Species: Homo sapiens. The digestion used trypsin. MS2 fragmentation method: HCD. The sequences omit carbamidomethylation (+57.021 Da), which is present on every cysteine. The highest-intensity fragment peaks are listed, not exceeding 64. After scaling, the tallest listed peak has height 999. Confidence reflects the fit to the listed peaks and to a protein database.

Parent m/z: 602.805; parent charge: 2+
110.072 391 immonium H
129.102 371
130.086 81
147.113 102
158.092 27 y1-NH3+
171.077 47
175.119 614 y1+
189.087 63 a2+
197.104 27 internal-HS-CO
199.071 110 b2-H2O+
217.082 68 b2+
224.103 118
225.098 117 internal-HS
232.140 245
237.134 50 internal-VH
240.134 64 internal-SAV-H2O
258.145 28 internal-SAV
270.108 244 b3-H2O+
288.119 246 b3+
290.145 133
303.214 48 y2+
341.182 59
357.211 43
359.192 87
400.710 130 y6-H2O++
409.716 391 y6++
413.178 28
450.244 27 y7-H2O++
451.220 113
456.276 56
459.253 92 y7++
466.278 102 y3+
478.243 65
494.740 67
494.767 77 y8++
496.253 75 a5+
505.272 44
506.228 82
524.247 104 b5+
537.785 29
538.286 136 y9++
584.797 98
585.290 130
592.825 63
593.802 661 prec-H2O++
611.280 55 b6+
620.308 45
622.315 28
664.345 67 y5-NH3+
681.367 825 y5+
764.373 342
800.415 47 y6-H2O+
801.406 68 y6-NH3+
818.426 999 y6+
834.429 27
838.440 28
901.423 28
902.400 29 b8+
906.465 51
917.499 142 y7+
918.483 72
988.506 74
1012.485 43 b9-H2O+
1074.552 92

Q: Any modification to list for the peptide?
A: No, none to report.

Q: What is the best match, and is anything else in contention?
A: ESAVHSQYKR
How sure: confident, 99%